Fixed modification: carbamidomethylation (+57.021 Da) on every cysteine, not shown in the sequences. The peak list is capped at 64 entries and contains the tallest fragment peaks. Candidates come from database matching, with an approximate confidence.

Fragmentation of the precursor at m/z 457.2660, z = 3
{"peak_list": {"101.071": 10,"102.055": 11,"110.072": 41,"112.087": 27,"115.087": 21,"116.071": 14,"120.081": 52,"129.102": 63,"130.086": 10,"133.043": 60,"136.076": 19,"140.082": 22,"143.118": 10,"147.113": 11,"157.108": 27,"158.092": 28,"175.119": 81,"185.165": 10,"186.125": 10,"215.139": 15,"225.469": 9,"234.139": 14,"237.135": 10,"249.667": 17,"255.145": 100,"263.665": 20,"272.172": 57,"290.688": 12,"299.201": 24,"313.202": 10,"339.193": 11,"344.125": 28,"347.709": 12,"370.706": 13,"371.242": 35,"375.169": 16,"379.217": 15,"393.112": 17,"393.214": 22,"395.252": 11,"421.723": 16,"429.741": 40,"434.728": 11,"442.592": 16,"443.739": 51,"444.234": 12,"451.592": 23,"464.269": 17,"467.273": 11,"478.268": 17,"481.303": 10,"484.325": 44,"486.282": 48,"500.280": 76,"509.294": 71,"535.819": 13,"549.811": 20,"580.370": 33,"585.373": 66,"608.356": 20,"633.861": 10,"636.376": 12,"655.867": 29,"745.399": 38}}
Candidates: {"RRVNVCTLVPR": "99%"}
Chemical formula: C57H104N22O15S
Calculated monoisotopic mass: 1368.7772 Da
Precursor error: -0.8 ppm
Intensity explained: 55%
Bond coverage: 8 of 10
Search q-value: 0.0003
Source protein: Elastase, neutrophil expressed (Elane, D4A488)
Ions assigned: y1 175.12, y2 272.17, y3 371.24, y3^2 186.13, y4 484.33, y5 585.37, y6 745.40, b2^2 157.11, b4^2 263.67, b5^2 313.20, b6^2 393.21, b7^2 443.74, b8^2 500.28, b9^2 549.81, y1-NH3 158.09, y2-NH3 255.15, b3-NH3 395.25, b4-NH3 509.29, b5-NH3 608.36, b7-H2O^2 434.73, precursor-NH3^3 451.59, int(TL) 215.14, int(CTL) 375.17, immonium R-NH3 112.09, immonium C(cam) 133.04

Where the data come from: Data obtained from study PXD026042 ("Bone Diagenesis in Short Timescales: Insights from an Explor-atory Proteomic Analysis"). The biological source of the sample is Rattus rattus. Exploratory bottom-up proteomics of rat limb bones to see how post-mortem conditions affect bone protein decay over short forensic timescales. Whole carcasses and excised fleshed limbs were exposed on a plastic surface, and defleshed bones were buried in soil. Samples were retrieved at intervals over 28 weeks, with 0-week controls. Digestion enzyme: trypsin. The instrument used was Q Exactive HF.